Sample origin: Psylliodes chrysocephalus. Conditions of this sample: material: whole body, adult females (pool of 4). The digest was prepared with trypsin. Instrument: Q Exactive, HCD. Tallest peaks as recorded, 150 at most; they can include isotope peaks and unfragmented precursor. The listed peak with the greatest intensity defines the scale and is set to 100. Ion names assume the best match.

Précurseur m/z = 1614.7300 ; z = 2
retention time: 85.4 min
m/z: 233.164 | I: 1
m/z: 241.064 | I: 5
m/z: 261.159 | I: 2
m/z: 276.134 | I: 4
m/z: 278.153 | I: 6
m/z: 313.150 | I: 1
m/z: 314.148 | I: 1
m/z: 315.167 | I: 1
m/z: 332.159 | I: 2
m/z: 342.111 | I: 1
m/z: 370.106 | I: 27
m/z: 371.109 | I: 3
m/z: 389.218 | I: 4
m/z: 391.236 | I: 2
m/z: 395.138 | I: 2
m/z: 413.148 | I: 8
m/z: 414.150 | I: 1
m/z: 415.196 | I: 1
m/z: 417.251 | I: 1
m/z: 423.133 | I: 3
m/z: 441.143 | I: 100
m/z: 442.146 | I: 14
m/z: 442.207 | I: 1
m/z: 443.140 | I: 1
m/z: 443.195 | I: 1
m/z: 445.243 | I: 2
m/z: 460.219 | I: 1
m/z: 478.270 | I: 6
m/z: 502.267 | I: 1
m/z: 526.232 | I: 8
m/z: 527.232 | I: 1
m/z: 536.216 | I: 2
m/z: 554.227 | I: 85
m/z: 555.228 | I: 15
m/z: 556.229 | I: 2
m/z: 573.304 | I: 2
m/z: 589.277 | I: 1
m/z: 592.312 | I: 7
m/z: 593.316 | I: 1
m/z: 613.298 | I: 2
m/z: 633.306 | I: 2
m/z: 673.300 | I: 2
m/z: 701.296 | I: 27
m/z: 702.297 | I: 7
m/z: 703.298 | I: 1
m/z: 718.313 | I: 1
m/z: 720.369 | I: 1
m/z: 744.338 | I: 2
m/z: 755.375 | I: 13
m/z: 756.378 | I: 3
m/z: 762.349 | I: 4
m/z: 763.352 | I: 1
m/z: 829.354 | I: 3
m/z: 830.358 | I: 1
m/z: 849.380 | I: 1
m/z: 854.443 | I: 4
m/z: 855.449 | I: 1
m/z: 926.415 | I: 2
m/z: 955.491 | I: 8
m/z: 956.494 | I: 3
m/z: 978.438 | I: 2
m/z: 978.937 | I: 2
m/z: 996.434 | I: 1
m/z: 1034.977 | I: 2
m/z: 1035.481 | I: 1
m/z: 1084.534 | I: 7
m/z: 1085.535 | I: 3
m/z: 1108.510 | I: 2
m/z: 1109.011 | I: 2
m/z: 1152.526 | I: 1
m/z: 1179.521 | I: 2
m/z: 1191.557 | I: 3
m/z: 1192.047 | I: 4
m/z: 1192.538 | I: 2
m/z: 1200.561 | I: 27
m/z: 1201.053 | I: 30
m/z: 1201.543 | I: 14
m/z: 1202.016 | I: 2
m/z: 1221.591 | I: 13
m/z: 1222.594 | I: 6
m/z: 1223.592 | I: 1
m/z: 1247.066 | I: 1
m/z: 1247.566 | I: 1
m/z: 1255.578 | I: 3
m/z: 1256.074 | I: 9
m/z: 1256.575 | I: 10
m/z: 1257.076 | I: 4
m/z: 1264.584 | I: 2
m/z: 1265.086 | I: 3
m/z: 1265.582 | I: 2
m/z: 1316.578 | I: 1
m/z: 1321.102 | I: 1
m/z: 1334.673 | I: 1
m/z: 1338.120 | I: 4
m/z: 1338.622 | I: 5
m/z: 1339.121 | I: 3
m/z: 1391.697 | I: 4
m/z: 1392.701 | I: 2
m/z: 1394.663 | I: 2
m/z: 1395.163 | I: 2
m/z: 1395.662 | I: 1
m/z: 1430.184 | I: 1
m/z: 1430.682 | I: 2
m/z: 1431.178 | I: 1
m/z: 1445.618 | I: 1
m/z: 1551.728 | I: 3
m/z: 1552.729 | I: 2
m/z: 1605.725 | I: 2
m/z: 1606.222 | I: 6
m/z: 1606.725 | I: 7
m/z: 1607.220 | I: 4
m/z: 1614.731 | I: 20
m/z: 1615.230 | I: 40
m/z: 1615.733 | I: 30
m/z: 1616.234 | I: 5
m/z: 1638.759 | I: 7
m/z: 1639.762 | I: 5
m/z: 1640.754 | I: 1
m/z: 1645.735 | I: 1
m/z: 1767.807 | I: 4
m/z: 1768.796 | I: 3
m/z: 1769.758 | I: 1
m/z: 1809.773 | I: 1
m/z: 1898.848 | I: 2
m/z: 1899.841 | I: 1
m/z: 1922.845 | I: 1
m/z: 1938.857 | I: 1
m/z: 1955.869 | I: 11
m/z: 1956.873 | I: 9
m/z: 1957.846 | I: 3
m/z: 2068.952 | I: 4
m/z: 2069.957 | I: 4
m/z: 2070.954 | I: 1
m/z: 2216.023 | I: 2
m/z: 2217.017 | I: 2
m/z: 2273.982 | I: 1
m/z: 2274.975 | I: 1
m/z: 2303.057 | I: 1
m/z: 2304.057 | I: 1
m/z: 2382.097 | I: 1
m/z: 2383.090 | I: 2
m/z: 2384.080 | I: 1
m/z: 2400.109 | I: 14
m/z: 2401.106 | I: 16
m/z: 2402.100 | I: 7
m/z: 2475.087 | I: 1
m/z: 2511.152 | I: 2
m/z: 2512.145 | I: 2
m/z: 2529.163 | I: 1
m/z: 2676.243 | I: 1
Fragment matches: y2 +MK at 278.153 | y3 +I at 391.236 | y4 +S at 478.270 | y5 +N at 592.312 | y6 +Y at 755.375 | y7 +V at 854.443 | y8 +T at 955.491 | y9 +E at 1084.534 | y10 +H at 1221.591 | y11 +I at 1334.673 | y12 +G at 1391.697 | y13 +C[+57.0215] at 1551.728 | y14 +S at 1638.759 | y15 +E at 1767.807 | y16 +M at 1898.848 | y17 +G at 1955.869 | y17²⁺ at 978.438 | y18 +L at 2068.952 | y18²⁺ at 1034.977 | y19 +F at 2216.023 | y19²⁺ at 1108.510 | y20 +S at 2303.057 | y21 +P at 2400.109 | y21²⁺ at 1200.561 | y22²⁺ +Q at 1264.584 | y23²⁺ +F at 1338.120 | y24²⁺ +L at 1394.663 | y25²⁺ +A at 1430.184 | b2 +C[+39.9949]P at 241.064 | b3 +E at 370.106 | b4 +A at 441.143 | b5 +L at 554.227 | b6 +F at 701.296 | b7 +Q at 829.354 | b8 +P at 926.415 | b20 at 2273.982 | y21-H2O at 2382.097 | y21-NH3 at 2383.090 | y21-H2O²⁺ at 1191.557 | y22-NH3 at 2511.152 | y22-NH3²⁺ at 1256.074 | b4-H2O at 423.133 | b5-H2O at 536.216 | b11-H2O at 1255.578 | a3 at 342.111 | a4 at 413.148 | a5 at 526.232 | a6 at 673.300 | p-H2O²⁺ at 1605.725 | p-NH3²⁺ at 1606.222 | p²⁺ at 1614.731 | internal LF-CO at 233.164 | internal LF at 261.159 | internal FQ at 276.134 | internal QPS at 313.150 | internal PSF-H2O at 314.148 | internal NSI at 315.167 | internal PSF at 332.159 | internal LFQ at 389.218 | internal PSFL at 445.243 | internal FQPS at 460.219 | internal PSFLG at 502.267 | internal PSFLGM at 633.306 | b3 M+1 at 371.109 | a4 M+1 at 414.150 | b4 M+1 at 442.146 | a5 M+1 at 527.232 | b5 M+1 at 555.228 | b5 M+2 at 556.229 | y5 M+1 at 593.316 | b6 M+1 at 702.297 | b6 M+2 at 703.298 | y6 M+1 at 756.378 | b7 M+1 at 830.358 | y7 M+1 at 855.449 | y8 M+1 at 956.494 | y17²⁺ M+1 at 978.937 | y18²⁺ M+1 at 1035.481 | y9 M+1 at 1085.535 | y19²⁺ M+1 at 1109.011 | y21²⁺ M+1 at 1201.053 | y10 M+1 at 1222.594 | y10 M+2 at 1223.592 | y22-NH3²⁺ M+1 at 1256.575 | y22-NH3²⁺ M+2 at 1257.076 | y22²⁺ M+1 at 1265.086 | y22²⁺ M+2 at 1265.582 | y23²⁺ M+1 at 1338.622 | y23²⁺ M+2 at 1339.121 | y12 M+1 at 1392.701 | y24²⁺ M+1 at 1395.163 | y24²⁺ M+2 at 1395.662 | y25²⁺ M+1 at 1430.682 | y25²⁺ M+2 at 1431.178 | y13 M+1 at 1552.729 | p-NH3²⁺ M+1 at 1606.725 | p-NH3²⁺ M+2 at 1607.220 | p²⁺ M+1 at 1615.230 | p²⁺ M+2 at 1615.733 | p²⁺ M+3 at 1616.234 | y14 M+1 at 1639.762 | y14 M+2 at 1640.754 | y15 M+1 at 1768.796 | y16 M+1 at 1899.841 | y17 M+1 at 1956.873 | y18 M+1 at 2069.957 | y18 M+2 at 2070.954 | y19 M+1 at 2217.017 | b20 M+1 at 2274.975 | y20 M+1 at 2304.057 | y21-NH3 M+1 at 2384.080 | y21 M+1 at 2401.106 | y21 M+2 at 2402.100 | y22-NH3 M+1 at 2512.145
Suggested sequence: C[+39.9949]PEALFQPSFLGMESC[+57.0215]GIHETVYNSIMK (75%)